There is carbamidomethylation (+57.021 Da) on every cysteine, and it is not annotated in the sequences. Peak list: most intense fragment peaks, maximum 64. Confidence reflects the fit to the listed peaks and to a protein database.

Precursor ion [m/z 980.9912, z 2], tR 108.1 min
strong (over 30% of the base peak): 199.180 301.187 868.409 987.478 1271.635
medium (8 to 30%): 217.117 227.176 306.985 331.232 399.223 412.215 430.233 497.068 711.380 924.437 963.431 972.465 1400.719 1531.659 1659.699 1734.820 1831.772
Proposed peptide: ILGDYQGNLFENHEAIK
Confidence: fairly high
Mods: none
Backbone bonds with an ion: 7 of 16
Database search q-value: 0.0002
Measured neutral mass: 1959.968 Da
Identified fragments: {"331.232": "y3+", "711.380": "y6+", "987.478": "y8+", "1271.635": "y11+", "1734.820": "y15+", "924.437": "y16++", "227.176": "b2+", "399.223": "b4+", "199.180": "a2+", "972.465": "prec-NH3++"}

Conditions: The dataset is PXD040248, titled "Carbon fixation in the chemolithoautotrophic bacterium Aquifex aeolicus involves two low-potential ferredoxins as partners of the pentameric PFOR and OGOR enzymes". Organism(s): Aquifex aeolicus. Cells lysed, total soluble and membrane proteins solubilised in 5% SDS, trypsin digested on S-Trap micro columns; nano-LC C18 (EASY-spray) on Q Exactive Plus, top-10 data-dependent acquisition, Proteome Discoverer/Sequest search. Experimental condition: strain: VF5; material: cells; medium: SME mineral medium with thiosulfate under H2/CO2; time: late exponential phase; extract: total protein extract (5% SDS), S-Trap digestion. Proteins were proteolysed with trypsin. How were the ions fragmented? By HCD.